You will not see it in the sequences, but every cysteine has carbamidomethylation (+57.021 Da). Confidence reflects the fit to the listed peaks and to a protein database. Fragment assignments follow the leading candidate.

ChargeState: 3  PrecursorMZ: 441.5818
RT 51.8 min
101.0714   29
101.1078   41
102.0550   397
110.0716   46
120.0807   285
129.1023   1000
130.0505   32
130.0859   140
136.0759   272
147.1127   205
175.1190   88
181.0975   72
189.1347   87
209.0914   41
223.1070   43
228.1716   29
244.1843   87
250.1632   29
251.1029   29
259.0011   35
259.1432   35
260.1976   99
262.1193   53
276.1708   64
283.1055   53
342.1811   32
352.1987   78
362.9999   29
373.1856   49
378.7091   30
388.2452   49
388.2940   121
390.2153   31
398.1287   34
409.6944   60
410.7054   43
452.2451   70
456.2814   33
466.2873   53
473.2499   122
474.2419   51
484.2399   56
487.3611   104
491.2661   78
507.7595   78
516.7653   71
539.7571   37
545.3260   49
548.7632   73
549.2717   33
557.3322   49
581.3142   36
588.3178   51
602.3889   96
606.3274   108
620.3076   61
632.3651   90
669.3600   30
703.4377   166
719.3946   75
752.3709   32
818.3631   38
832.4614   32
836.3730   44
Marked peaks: 147.1127 -> y1, 260.1976 -> y2, 388.2940 -> y3, 487.3611 -> y4, 244.1843 -> y4²⁺, 602.3889 -> y5, 703.4377 -> y6, 276.1708 -> b2, 390.2153 -> b3, 491.2661 -> b4, 620.3076 -> b5, 836.3730 -> b7, 129.1023 -> y1-H2O, 130.0859 -> y1-NH3, 259.1432 -> b2-NH3, 373.1856 -> b3-NH3, 473.2499 -> b4-H2O, 474.2419 -> b4-NH3, 818.3631 -> b7-H2O, 409.6944 -> b7-H2O²⁺, 101.1078 -> a1, 456.2814 -> internal DVKI, 102.0550 -> immonium E, 120.0807 -> immonium F
Suggested sequence: KFNTETDVKIK
Match probability: 99%
Modifications: none
Calculated monoisotopic mass: 1321.7242 Da
Precursor mass error: -0.4 ppm
Explained intensity: 60%
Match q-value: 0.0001
From protein: Mitochondrial inner membrane m-AAA protease component YTA12 (YTA12, P40341)
Protein positions: 336-346
Neutral mass: 1321.724 Da
Residues whose order the peaks leave open: K1-F2

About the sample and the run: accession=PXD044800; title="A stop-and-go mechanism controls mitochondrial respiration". Source organism: Saccharomyces cerevisiae. Proteins were digested with trypsin. The measurements were made on Orbitrap Exploris 480.